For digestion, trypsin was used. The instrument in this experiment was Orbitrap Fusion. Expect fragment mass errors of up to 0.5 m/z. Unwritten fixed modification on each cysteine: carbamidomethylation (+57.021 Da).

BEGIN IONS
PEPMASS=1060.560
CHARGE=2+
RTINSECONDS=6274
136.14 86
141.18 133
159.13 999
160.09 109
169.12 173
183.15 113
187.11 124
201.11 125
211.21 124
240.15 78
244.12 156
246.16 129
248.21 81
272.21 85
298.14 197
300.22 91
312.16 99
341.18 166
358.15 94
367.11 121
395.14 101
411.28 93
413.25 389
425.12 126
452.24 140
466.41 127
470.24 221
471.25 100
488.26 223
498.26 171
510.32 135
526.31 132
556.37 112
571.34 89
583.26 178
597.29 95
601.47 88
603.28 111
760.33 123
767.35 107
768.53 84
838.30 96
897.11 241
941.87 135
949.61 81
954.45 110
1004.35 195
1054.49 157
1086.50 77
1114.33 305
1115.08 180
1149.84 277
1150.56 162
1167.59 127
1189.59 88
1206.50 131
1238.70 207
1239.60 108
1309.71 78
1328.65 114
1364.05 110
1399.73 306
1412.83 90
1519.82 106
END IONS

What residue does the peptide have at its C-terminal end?
Lysine (K).

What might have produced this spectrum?
1. TGSLELPLAALSEAGAEVYTK (prob. 99%)

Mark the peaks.
248.21 = y2+; 411.28 = y3+; 510.32 = y4+; 767.35 = y7+; 1054.49 = y10+; 1167.59 = y11+; 1238.70 = y12+; 1309.71 = y13+; 1519.82 = y15+; 159.13 = b2+; 246.16 = b3+; 488.26 = b5+; 601.47 = b6+; 1150.56 = y11-NH3+; 141.18 = b2-H2O+; 341.18 = b4-H2O+; 470.24 = b5-H2O+; 583.26 = b6-H2O+; 136.14 = imm(Y); 1239.60 = y12+ isotope

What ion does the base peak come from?
The signal at m/z 159.13 is annotated b2+: the first 2 residues (TG), charge 1+.

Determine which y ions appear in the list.
y2, y3, y4, y7, y10, y11, y12, y13 and y15.

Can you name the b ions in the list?
b2, b3, b5 and b6.

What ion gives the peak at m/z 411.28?
The ion y3+ gives the peak at m/z 411.28; it corresponds to the last 3 residues (YTK), charge 1+.